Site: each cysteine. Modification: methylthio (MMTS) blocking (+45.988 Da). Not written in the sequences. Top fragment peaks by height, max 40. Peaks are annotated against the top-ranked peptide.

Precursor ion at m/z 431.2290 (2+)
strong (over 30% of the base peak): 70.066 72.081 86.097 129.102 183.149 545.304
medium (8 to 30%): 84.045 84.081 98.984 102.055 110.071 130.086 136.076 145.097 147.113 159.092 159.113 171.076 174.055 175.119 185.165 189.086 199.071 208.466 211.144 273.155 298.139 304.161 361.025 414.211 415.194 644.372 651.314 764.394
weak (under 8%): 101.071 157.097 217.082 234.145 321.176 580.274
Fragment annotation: 86.097 immonium L/I; 70.066 immonium P; 183.149 a2; 129.102 y1-H2O; 651.314 y7; 211.144 b2; 147.113 y1; 84.081 immonium K-NH3; 130.086 y1-NH3; 764.394 y8; 580.274 y6; 321.176 y3; 234.145 y2
First choice: PLAGMASSK, probability 99%
Share of listed intensity explained: 47%
Cleavages seen: 6 of 8
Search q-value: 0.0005
Protein's organism: Mus musculus
Precursor neutral mass: 860.443 Da

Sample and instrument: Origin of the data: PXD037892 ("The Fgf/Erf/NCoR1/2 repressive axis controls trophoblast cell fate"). The sample comes from Mus musculus. Conditions of this sample: strain: TSGFP trophoblast stem cell line; material: trophoblast stem cells; genotype: Tbl1x-3xFlag overexpression; treatment: PD0325901; dose: 3 µM; extract: anti-FLAG co-immunoprecipitation of nuclear extract, on-bead digest; method: Q Exactive HF. The enzyme used for digestion was trypsin. Peptides were fragmented with HCD.